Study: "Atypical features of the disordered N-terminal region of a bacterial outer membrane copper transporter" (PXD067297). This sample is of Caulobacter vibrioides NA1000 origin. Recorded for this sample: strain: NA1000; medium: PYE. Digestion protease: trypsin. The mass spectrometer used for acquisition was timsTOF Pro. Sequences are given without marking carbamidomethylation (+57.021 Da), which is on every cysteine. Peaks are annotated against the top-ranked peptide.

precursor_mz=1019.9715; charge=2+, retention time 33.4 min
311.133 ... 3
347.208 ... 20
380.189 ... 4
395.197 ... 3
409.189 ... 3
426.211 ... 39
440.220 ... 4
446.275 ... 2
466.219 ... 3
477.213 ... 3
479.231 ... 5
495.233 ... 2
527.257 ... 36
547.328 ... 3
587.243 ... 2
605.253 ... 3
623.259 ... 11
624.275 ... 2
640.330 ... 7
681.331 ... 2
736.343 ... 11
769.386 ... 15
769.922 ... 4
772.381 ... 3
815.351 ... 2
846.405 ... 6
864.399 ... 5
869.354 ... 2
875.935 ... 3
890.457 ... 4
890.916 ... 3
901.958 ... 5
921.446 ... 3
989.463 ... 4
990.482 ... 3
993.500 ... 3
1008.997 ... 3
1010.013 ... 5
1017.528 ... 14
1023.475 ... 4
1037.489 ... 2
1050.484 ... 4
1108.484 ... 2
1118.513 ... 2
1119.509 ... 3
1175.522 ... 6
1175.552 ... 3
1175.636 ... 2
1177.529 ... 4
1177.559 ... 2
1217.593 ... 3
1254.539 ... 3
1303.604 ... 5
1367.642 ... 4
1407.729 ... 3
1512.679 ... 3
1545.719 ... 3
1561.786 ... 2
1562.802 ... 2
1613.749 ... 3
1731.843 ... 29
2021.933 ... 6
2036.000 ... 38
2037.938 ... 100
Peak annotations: y4 (426.211); y5 (527.257); y6 (640.330); y7 (769.386); y9 (989.463); y9^2 (495.233); y10 (1118.513); y11 (1175.522); y12 (1303.604); y14 (1545.719); b6 (623.259); b7 (736.343); b8 (864.399); b9 (921.446); b10 (1050.484); b14 (1512.679); b15 (1613.749); y4-NH3 (409.189); b6-H2O (605.253); b8-H2O (846.405)
Candidate sequences:
#1 TSAYAELQGEGYEITPN[Ammonia-loss]GR (moderate)
Precursor neutral mass: 2037.928 Da